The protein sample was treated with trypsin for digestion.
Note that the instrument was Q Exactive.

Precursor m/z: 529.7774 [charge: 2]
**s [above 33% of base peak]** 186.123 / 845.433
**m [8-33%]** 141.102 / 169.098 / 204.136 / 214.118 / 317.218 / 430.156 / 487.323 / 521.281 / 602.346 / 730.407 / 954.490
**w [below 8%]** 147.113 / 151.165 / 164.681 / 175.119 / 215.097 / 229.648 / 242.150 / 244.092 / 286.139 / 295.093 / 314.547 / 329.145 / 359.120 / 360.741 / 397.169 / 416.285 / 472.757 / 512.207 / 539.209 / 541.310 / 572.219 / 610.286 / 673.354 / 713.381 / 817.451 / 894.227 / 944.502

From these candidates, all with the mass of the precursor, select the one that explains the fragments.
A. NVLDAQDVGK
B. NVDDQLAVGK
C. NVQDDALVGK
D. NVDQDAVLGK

D (NVDQDAVLGK). The number of matched b and y ions is 6 for A, 9 for B, 9 for C and 12 for D.

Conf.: secure, 99%
Annotated peaks: 845.433 y8, 186.123 a2, 317.218 y3, 430.156 internal DQDA, 204.136 y2, 730.407 y7, 214.118 b2, 602.346 y6, 487.323 y5, 472.757 y9^2, 416.285 y4, 713.381 y7-NH3, 359.120 internal DQD, 147.113 y1, 286.139 internal DAV, 944.502 y9, 244.092 internal DQ, 329.145 b3